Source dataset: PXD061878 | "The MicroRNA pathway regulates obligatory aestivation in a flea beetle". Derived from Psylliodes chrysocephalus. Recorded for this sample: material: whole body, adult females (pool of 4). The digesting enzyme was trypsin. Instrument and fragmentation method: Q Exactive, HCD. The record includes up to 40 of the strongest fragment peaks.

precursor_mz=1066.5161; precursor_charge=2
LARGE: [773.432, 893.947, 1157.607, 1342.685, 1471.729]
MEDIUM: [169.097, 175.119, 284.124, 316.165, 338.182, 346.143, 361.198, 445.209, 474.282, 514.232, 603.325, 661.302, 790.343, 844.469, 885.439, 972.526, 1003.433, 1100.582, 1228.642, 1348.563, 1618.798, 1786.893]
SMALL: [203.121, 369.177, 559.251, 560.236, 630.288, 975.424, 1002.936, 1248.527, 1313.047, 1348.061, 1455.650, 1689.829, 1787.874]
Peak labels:
m/z 175.119: y1 +R
m/z 361.198: y2 +W
m/z 474.282: y3 +I
m/z 603.325: y4 +E
m/z 773.432: y6 +GL
m/z 844.469: y7 +A
m/z 972.526: y8 +Q
m/z 1100.582: y9 +Q
m/z 1157.607: y10 +G
m/z 1228.642: y11 +A
m/z 1342.685: y12 +N
m/z 1471.729: y13 +E
m/z 1618.798: y14 +F
m/z 1689.829: y15 +A
m/z 1786.893: y16 +P
m/z 893.947: y16(2+)
m/z 346.143: b3 +VMD
m/z 514.232: b5 +PA
m/z 661.302: b6 +F
m/z 790.343: b7 +E
m/z 975.424: b9 +NA
m/z 885.439: y16-NH3(2+)
m/z 203.121: a2
m/z 169.097: PA internal
m/z 284.124: DPA internal
m/z 316.165: PAF internal
m/z 445.209: PAFE internal
m/z 559.251: PAFEN internal
m/z 630.288: PAFENA internal
Sequence: VMDPAFENAGQQAGLEIWR, 99%
Modified residues: none
Formula: C94H142N26O29S
Precursor mass error: +0.9 ppm
Explained intensity: 85%
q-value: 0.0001
Species: Psylliodes chrysocephalus
Observed mass: 2131.018 Da
Stretches of unproven order: V1-D3, G14-L15